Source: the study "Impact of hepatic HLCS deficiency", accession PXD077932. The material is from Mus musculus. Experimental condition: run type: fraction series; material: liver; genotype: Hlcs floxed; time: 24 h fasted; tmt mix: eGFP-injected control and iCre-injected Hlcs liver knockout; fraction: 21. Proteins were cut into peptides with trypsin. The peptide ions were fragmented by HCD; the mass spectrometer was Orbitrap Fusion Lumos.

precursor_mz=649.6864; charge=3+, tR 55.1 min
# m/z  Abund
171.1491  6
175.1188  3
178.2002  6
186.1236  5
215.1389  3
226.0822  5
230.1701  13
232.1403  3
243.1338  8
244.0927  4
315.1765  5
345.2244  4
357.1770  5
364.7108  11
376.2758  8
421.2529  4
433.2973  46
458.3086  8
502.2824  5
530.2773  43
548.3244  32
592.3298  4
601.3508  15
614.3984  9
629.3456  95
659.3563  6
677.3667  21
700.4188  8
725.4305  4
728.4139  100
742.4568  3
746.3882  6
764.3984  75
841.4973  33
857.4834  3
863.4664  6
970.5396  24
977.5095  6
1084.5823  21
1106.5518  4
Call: (tmt)-DGQVVLENVSEDGK(tmt)
Certainty: 0.99
Lower-ranked matches: nothing close
Theoretical neutral mass: 1946.0362 Da
Error: +0.6 ppm
Explained intensity: 88%
Bonds covered: 11 of 13
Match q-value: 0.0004
Source protein: N-acylglucosamine 2-epimerase (Renbp, P82343)
Location: 221-234
Residues the ladder does not order: D1-Q3
Identified fragments: internal LE-CO (215.1389), internal EN-H2O (226.0822), cleaved tag (230.1701), internal LE (243.1338), internal EN (244.0927), internal LEN (357.1770), y1+ (376.2758), y2+ (433.2973), a3+ (502.2824), b3+ (530.2773), y3+ (548.3244), a4+ (601.3508), b4+ (629.3456), y4-H2O+ (659.3563), y4+ (677.3667), a5+ (700.4188), b5+ (728.4139), y5-H2O+ (746.3882), y5+ (764.3984), b6+ (841.4973), y6+ (863.4664), b7+ (970.5396), y7+ (977.5095), b8+ (1084.5823), y8+ (1106.5518)